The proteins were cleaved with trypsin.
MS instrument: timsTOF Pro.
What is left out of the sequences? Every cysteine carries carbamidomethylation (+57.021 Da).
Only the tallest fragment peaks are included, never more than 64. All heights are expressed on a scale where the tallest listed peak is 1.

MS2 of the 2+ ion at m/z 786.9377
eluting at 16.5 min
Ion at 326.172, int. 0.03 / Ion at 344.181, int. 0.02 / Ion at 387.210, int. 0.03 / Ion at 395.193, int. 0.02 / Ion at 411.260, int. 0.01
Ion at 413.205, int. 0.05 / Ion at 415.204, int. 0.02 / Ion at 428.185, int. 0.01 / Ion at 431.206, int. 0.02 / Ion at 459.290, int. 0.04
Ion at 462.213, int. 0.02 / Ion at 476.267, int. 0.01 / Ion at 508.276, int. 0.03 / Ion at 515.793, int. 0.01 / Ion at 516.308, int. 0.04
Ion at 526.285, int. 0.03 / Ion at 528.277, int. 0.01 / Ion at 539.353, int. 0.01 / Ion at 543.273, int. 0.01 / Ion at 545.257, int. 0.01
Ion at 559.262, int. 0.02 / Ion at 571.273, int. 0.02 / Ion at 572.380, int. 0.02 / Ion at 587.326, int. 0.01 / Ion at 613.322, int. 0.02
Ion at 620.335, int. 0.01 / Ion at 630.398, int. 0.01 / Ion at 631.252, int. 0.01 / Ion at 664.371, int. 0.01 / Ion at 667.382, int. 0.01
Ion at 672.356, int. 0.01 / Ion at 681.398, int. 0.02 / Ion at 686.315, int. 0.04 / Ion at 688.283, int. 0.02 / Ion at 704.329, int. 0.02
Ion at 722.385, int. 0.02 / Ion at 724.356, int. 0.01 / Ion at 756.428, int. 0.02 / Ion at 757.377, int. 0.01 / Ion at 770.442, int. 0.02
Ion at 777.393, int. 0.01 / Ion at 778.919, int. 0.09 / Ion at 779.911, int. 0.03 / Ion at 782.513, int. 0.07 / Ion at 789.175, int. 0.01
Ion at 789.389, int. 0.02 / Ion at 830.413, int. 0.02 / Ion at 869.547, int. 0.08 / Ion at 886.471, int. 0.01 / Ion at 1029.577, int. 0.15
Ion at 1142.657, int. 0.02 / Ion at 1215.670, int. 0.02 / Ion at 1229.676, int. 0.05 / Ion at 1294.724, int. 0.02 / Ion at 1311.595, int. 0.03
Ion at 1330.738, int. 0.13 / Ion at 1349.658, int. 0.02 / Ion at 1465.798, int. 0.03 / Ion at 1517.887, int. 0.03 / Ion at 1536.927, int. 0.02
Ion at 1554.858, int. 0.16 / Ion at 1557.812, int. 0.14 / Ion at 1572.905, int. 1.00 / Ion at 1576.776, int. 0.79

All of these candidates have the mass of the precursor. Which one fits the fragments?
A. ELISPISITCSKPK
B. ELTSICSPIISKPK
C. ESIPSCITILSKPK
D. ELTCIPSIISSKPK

The answer is ELTSICSPIISKPK, option B. b and y ion matches: 2 for A, 11 for B, 2 for C and 4 for D.

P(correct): 99%
Interpreted peaks: 326.172: b3-H2O, 344.181: b3, 411.260: internal SPII, 413.205: b4-H2O, 431.206: b4, 459.290: y4, 526.285: b5-H2O, 539.353: internal PIISK, 572.380: y5, 686.315: b6-H2O, 704.329: b6, 782.513: y7, 869.547: y8, 1029.577: y9, 1142.657: y10, 1229.676: y11, 1330.738: y12